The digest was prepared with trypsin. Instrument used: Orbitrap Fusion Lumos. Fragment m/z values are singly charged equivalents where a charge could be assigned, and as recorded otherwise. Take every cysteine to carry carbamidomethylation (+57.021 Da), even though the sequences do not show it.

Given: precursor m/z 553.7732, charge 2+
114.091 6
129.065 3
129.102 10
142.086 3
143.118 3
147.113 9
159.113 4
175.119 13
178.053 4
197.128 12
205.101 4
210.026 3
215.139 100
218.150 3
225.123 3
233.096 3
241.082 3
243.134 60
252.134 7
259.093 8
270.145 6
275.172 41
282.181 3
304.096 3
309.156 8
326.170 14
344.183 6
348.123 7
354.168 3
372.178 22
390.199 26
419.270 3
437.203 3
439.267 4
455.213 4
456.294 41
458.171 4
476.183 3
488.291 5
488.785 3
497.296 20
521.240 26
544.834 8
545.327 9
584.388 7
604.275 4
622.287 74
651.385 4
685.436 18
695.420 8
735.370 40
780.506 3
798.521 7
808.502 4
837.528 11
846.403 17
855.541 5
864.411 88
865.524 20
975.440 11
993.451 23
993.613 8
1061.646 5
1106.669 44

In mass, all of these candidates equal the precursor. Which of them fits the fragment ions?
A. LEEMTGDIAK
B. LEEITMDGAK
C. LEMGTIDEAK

Choice B (LEEITMDGAK).

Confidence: confident
Fragment ions:
- y1, 147.113
- y2, 218.150
- y3, 275.172
- y4, 390.199
- y5, 521.240
- y6, 622.287
- y7, 735.370
- y8, 864.411
- y9, 993.451
- b2, 243.134
- b3, 372.178
- y1-H2O, 129.102
- y6-H2O, 604.275
- y8-H2O, 846.403
- y9-H2O, 975.440
- b2-H2O, 225.123
- b3-H2O, 354.168
- a2, 215.139
- a3, 344.183
- internal GA, 129.065
- internal TM-CO, 205.101
- internal TM, 233.096
- internal EE-H2O, 241.082
- internal EE, 259.093
- internal MDG, 304.096
- internal TMD, 348.123